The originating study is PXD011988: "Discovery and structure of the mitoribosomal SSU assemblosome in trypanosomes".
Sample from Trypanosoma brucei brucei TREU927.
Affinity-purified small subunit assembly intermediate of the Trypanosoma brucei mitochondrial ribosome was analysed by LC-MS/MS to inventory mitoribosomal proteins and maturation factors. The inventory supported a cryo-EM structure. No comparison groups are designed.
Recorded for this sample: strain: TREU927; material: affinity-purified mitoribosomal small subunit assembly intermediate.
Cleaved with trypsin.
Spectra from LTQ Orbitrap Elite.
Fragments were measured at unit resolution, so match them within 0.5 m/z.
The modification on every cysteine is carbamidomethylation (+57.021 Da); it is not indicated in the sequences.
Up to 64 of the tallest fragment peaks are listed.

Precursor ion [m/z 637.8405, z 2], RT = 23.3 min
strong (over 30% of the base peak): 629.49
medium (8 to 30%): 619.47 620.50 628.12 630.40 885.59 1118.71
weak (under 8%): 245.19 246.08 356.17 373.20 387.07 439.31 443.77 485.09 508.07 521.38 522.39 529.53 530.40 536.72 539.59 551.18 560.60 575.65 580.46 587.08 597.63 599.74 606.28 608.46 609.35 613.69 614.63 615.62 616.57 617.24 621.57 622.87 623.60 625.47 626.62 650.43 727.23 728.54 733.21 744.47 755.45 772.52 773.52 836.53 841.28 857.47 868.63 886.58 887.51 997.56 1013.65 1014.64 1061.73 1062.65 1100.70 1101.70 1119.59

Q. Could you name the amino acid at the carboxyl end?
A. R, arginine.

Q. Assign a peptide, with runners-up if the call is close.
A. RGPQWFIQSR
Assignment confidence: confident

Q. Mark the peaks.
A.
1118.71  y9
885.59  b7
772.52  b6
1119.59  y9 isotope
625.47  b5
1013.65  b8
608.46  b5-NH3
886.58  b7 isotope
650.43  y5
1061.73  y8
836.53  y6
1014.64  b8 isotope
773.52  b6 isotope
609.35  b5-NH3 isotope
439.31  b4
755.45  b6-NH3
868.63  b7-NH3

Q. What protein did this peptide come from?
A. Uncharacterized protein (Tb10.70.1890, Q38B81), residues 3 to 12.

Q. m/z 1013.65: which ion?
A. The peak at m/z 1013.65 belongs to b8, i.e. the first 8 residues (RGPQWFIQ), charge 1+.

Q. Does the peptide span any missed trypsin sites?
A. Cleavage was missed after R1, for a total of 1.